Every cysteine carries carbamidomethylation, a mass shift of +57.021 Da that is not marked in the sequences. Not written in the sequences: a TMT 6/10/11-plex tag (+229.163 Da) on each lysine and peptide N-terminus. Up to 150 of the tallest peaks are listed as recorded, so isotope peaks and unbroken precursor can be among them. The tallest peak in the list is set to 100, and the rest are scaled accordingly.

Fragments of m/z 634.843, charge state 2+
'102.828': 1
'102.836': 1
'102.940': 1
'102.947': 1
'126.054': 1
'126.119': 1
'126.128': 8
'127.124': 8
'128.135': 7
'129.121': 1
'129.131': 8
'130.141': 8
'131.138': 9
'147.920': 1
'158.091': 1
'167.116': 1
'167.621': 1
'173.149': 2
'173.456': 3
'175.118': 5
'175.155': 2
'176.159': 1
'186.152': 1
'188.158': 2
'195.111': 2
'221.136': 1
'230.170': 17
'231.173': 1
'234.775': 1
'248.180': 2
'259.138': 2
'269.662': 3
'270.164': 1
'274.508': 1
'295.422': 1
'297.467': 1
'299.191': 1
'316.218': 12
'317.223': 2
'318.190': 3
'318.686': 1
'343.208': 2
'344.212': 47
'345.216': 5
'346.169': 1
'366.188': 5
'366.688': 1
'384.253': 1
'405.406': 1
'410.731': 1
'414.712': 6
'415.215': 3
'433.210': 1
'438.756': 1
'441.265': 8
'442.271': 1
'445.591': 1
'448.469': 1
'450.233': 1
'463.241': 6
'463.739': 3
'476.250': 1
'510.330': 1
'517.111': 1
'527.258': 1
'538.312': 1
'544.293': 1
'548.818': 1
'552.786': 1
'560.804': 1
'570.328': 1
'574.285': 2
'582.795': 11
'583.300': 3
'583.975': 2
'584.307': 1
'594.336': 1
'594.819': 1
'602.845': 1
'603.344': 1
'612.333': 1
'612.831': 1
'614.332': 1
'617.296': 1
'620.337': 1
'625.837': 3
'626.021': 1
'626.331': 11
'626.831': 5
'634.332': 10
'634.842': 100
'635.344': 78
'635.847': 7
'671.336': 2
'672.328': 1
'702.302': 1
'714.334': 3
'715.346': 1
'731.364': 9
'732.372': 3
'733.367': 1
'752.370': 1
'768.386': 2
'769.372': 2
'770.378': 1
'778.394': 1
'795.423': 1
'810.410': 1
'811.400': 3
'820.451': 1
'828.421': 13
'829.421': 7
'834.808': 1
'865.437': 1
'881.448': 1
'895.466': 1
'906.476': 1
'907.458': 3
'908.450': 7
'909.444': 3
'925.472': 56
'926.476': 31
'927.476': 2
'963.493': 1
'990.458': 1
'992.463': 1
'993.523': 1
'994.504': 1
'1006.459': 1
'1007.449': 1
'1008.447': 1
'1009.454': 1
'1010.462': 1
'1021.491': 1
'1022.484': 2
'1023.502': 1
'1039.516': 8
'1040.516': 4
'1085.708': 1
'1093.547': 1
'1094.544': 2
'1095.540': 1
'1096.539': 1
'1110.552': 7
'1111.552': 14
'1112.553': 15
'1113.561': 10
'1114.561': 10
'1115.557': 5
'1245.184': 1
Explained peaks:
  175.118 y1 +R
  450.233 y4 +SST
  731.364 y7 +PPS
  366.188 y7++
  828.421 y8 +P
  414.712 y8++
  925.472 y9 +P
  463.241 y9++
  344.212 b1 +N
  441.265 b2 +P
  538.312 b3 +P
  906.476 b7
  993.523 b8 +S
  158.091 y1-NH3
  259.138 y2-NH3
  346.169 y3-NH3
  433.210 y4-NH3
  617.296 y6-NH3
  714.334 y7-NH3
  810.410 y8-H2O
  811.400 y8-NH3
  907.458 y9-H2O
  908.450 y9-NH3
  316.218 a1
  510.330 a3
  625.837 p-H2O++
  626.331 p-NH3++
  634.842 p++
  167.116 internal-PP-CO
  195.111 internal-PP
  476.250 internal-PPPPS
  230.170 whole tag
  126.119 reporter ion
  126.128 reporter ion
  127.124 reporter ion
  128.135 reporter ion
  129.131 reporter ion
  130.141 reporter ion
  131.138 reporter ion
  231.173 whole tag iso1
  317.223 a1 iso1
  345.216 b1 iso1
  366.688 y7++ iso1
  415.215 y8++ iso1
  442.271 b2 iso1
  463.739 y9++ iso1
  626.831 p-NH3++ iso1
  635.344 p++ iso1
  635.847 p++ iso2
  732.372 y7 iso1
  829.421 y8 iso1
  926.476 y9 iso1
  927.476 y9 iso2
First choice: NPPPPSSSTR
Posterior probability: 99%
Mods: only the fixed ones
Formula: C51[13C]4H90N15[15N]O18
Theoretical neutral mass: 1267.6724 Da
Intensity explained: 74%
Bond coverage: 7 of 9
Protein: Expressed protein (At2g33845, Q8RYC3)
Protein positions: 29-38
Precursor neutral mass: 1267.671 Da
Stretches of unproven order: P4-S6

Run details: The sample comes from Arabidopsis thaliana. Liquid nitrogen grinding, urea lysis, TCA precipitation, trypsin digestion, TMT 6-plex labelling, high pH RP-HPLC into 18 fractions, nanoLC-MS/MS on Q Exactive with EASY-nLC 1000. Recorded for this sample: material: seedling. The digestion used trypsin. Instrument: Q Exactive, HCD.